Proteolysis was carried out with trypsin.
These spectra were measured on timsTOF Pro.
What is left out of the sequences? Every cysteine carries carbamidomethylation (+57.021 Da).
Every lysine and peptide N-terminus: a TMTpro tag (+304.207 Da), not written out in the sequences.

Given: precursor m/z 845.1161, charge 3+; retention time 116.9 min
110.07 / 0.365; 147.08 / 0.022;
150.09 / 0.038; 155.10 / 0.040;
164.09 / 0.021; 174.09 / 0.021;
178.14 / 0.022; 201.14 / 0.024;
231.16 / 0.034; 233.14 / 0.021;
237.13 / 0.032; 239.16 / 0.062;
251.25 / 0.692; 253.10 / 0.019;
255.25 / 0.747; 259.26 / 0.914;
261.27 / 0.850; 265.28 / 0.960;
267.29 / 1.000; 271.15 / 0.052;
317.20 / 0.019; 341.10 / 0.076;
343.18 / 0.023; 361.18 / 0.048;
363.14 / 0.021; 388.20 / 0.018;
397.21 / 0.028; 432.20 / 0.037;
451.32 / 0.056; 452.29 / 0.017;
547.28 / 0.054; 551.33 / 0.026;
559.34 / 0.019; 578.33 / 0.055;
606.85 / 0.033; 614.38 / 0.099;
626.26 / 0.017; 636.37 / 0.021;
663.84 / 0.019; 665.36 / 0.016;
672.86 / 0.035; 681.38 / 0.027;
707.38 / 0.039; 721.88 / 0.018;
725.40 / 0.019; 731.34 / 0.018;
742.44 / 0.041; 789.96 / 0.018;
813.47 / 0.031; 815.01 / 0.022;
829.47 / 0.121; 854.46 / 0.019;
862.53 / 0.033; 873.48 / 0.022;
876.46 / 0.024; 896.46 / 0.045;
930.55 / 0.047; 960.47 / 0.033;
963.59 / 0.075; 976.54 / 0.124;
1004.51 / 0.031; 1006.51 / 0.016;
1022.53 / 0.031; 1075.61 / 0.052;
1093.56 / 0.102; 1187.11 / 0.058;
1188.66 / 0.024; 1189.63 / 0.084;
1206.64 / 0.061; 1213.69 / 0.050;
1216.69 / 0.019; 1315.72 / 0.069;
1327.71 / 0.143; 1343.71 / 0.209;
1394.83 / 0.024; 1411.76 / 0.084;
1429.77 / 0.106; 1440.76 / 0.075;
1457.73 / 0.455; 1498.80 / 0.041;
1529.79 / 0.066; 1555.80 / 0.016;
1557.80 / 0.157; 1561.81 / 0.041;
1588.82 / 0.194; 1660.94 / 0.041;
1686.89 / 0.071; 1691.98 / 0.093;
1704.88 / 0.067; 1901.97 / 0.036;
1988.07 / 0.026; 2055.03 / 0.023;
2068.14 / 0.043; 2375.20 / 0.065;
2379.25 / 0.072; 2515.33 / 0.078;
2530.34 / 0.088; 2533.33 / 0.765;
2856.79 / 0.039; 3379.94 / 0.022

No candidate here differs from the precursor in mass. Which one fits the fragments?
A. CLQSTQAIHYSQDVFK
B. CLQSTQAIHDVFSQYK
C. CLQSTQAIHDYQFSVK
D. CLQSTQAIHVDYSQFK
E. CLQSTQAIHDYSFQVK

B
For the b and y ions, the match counts are 8 for A, 17 for B, 9 for C, 12 for D and 9 for E.

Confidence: 0.99
Peak identities:
2533.33: prec
110.07: imm. H
1343.71: b9
1557.80: b11
1327.71: y8
976.54: y5
829.47: y4
1093.56: b7
614.38: y2
1189.63: b8-NH3
1440.76: y9
1704.88: b12
1206.64: b8
451.32: y1
578.33: b2
1075.61: y6
896.46: b13^2+
742.44: y3
1901.97: b14-H2O
960.47: b14^2+
1022.53: b6
1004.51: b6-H2O
876.46: b5-H2O
663.84: b9-NH3^2+